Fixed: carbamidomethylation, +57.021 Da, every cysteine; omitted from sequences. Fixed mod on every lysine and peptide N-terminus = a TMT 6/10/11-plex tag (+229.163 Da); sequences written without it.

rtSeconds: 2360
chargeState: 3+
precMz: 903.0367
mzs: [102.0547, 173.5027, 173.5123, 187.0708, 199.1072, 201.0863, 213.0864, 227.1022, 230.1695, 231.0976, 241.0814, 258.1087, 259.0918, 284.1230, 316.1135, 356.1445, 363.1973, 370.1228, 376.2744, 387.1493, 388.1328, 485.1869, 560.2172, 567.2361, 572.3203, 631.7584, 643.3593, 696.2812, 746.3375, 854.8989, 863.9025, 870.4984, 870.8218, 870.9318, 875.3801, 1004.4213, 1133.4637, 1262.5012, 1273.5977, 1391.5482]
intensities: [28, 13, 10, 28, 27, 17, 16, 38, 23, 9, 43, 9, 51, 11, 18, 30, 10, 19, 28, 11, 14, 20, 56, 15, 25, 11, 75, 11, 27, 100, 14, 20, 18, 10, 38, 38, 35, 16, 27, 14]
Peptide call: EEEEEEEEEAEAGEEAVPEEEG [probable]
Chemical formula: C106[13C]4H164N23[15N]O55; Precursor error: +0.2 ppm; From protein: Chromogranin-A (CHGA, P10645); Protein's organism: Homo sapiens; Residues whose order the peaks leave open: E1-E4, A10-V17, P18-G22
Peak assignments:
y5	560.2172
b4	746.3375
b5	875.3801
b6	1004.4213
b7	1133.4637
b8	1262.5012
b9	1391.5482
y2-H2O	187.0708
y3-H2O	316.1135
int EAG	258.1087
int PEE	356.1445
int EEE-H2O	370.1228
int EAGE	387.1493
int EEE	388.1328
int PEEE	485.1869
immonium E	102.0547
intact tag	230.1695

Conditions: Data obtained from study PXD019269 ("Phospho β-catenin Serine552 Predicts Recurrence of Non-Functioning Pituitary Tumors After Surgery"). Organism: Homo sapiens. Phosphoproteomic comparison of non-functioning pituitary neuroendocrine tumours grouped as non-invasive/non-recurrent, invasive and recurrent, aiming to find phosphorylation markers of recurrence after surgery. Tumour lysates were pooled per subgroup, TMT 4-plex labelled, combined, fractionated into 12 fractions and each fraction run in duplicate. SDS lysis of frozen tumour tissue, pooling per subgroup, trypsin digestion, TMT 4-plex labelling, basic pH RP fractionation into 12 fractions, TiO2 phosphopeptide enrichment; nanoLC-MS/MS on Orbitrap Fusion/Velos, HCD, data-dependent. Experimental condition: material: pituitary tumour tissue; clinical group: non-functioning pituitary tumour; extract: TiO2 phosphopeptide enrichment; tmt channels: non-invasive/non-recurrent (126), invasive (127, 129), recurrent (130); fraction: bRPLC fraction 12. Peptides were generated by digestion with trypsin. The experiment used HCD for fragmentation.